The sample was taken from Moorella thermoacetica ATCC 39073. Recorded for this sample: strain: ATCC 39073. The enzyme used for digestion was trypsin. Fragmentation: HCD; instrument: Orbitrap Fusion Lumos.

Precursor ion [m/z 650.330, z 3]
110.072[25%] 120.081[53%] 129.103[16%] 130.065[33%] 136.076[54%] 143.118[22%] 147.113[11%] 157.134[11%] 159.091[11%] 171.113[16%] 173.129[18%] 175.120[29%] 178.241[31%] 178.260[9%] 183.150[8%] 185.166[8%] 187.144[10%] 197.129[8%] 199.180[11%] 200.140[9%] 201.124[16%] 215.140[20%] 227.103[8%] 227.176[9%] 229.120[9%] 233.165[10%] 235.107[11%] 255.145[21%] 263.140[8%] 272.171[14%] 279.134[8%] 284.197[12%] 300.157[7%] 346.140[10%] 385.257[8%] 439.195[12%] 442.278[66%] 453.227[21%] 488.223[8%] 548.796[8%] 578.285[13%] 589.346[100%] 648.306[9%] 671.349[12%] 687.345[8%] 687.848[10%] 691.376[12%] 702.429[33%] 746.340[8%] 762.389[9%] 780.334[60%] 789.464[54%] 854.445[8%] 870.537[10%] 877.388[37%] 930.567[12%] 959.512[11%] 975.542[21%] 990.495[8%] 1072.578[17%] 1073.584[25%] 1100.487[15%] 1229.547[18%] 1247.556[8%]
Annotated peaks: 175.120 y1 +R, 272.171 y2 +P, 385.257 y3 +L, 442.278 y4 +G, 589.346 y5 +F, 702.429 y6 +I, 789.464 y7 +S, 975.542 y8 +W, 453.227 b4, 780.334 b7 +PDD, 877.388 b8 +P, 439.195 b8++, 1247.556 b11 +PWS, 255.145 y2-NH3, 1229.547 b11-H2O, 143.118 internal GL-CO, 171.113 internal GL, 173.129 internal SI-CO, 201.124 internal SI, 110.072 imm(H), 120.081 imm(F), 159.091 imm(W)
Assignment: MAIHPDDPPWSIFGLPR (99%)
Chemical formula: C91H133N23O23S | Theoretical neutral mass: 1947.9665 Da | Explained intensity: 55% | Backbone bonds with an ion: 11 of 16 | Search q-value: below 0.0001 | Source protein: Mannonate dehydratase (uxuA, Q2RLC8) | Position in protein: 204-220 | Species: Moorella thermoacetica | Precursor neutral mass: 1947.968 Da | Order not fixed by the main ion series: M1-H4, P5-D7